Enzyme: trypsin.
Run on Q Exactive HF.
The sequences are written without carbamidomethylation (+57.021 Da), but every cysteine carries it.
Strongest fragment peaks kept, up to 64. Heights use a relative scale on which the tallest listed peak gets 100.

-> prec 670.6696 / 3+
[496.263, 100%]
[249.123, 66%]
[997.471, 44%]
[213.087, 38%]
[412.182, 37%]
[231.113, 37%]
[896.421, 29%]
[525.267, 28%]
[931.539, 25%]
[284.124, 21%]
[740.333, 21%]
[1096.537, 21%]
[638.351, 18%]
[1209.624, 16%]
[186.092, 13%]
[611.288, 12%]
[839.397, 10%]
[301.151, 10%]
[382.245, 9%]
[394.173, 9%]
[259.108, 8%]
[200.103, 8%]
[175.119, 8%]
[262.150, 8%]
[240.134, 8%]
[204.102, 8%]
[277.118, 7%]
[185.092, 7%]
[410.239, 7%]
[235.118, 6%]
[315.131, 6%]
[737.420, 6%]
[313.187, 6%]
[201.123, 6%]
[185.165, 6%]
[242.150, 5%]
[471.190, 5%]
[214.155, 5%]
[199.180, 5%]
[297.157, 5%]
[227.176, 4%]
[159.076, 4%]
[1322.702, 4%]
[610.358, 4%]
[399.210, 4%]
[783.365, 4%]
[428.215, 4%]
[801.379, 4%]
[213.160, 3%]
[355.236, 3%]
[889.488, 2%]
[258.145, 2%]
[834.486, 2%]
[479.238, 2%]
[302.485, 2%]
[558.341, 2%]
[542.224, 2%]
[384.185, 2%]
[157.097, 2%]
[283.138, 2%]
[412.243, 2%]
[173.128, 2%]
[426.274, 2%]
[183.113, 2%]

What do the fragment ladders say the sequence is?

The uncharged mass of the precursor at m/z 670.6696 (3+) is 2008.987 Da.

y series, read from the C-terminus, beginning at water plus a proton (19.018):
y1 175.119: +156.101 = R
y2 262.150: +87.031 = S
y3 399.210: +137.060 = H
y4 496.263: +97.053 = P
y5 611.288: +115.025 = D
y6 740.333: +129.045 = E
y7 839.397: +99.064 = V
y8 896.421: +57.024 = G
y9 997.471: +101.050 = T
y10 1096.537: +99.066 = V
y11 1209.624: +113.087 = L/I
y12 1322.702: +113.078 = L/I
Intact peptide (MH+) less the final y ion: 687.29 = an open gap

Take a proton (1.007) as the start and read the b series from the N-terminus:
b2 277.118: +276.111 = a mass that would fit E + F
b 801.379: +524.261 = an open gap

From b 277.118, y 1322.702 and the neutral mass: 411.18 = an open gap

What the steps support is [276.111][411.18]LLVTGVEDPHSR; they leave the rest open. Mass does not tell L from I, so L stands for either.

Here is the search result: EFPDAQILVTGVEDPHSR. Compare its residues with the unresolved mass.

276.111 Da is EF, whose residues add up to 276.111.
411.18 Da is PDAQ, whose residues add up to 411.175.
Its calculated mass is 2008.985 Da, and the precursor gives 2008.987.

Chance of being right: 99%
Peaks accounted for: y(4)+ (496.26); a(2)+ (249.12); y(9)+ (997.47); internal PD (213.09); internal PDAQ (412.18); y(8)+ (896.42); internal PDAQI (525.27); internal PDA (284.12); y(6)+ (740.33); y(10)+ (1096.54); internal PDAQIL (638.35); y(11)+ (1209.62); y(5)+ (611.29); y(7)+ (839.40); b(2)-H2O+ (259.11); internal AQ (200.10); y(1)+ (175.12); y(2)+ (262.15); internal VTG-H2O (240.13); b(2)+ (277.12); internal PD-CO (185.09); internal PH (235.12); internal DAQ (315.13); internal AQI (313.19); internal VT (201.12); internal LV-CO (185.17); internal QI (242.15); b(4)-H2O+ (471.19); internal QI-CO (214.16); internal IL-CO (199.18); internal IL (227.18); internal TG (159.08); y(12)+ (1322.70); y(3)+ (399.21); b(7)-H2O+ (783.37); internal DAQI (428.22); b(7)+ (801.38); internal LV (213.16); internal QIL (355.24); internal VTG (258.15); y(4)-NH3+ (479.24); b(5)-H2O+ (542.22); internal GV (157.10); internal VT-CO (173.13); internal AQIL (426.27); internal VT-H2O (183.11)